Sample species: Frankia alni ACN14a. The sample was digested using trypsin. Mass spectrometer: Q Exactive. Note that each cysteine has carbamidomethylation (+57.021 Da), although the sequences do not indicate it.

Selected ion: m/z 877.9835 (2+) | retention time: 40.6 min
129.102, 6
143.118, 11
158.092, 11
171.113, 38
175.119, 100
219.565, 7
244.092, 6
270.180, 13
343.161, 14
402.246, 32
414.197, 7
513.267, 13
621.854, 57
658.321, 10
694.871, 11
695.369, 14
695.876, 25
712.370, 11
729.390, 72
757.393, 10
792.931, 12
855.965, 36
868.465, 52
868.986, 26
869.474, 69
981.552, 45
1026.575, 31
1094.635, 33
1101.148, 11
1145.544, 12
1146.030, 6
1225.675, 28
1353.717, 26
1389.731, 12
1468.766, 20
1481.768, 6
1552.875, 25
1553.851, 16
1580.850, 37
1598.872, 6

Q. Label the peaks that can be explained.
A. 175.119 -> y(1) | 402.246 -> y(3) | 729.390 -> y(6) | 621.854 -> y(10) 2+ | 792.931 -> y(13) 2+ | 171.113 -> b(2) | 270.180 -> b(3) | 513.267 -> b(5) | 757.393 -> b(7) | 1026.575 -> b(9) | 1353.717 -> b(12) | 1481.768 -> b(13) | 1580.850 -> b(14) | 158.092 -> y(1)-NH3 | 712.370 -> y(6)-NH3 | 868.465 -> y(7)-NH3 | 981.552 -> y(8)-NH3 | 1094.635 -> y(9)-NH3 | 1225.675 -> y(10)-NH3 | 1468.766 -> y(12)-NH3 | 143.118 -> a(2) | 868.986 -> precursor-H2O 2+ | 869.474 -> precursor-NH3 2+ | 244.092 -> NE internal | 343.161 -> VNE internal | 414.197 -> AVNE internal

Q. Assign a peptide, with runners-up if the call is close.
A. VAVNEMLIRPTEQVR
Certainty: 99%

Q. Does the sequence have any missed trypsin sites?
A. No, none.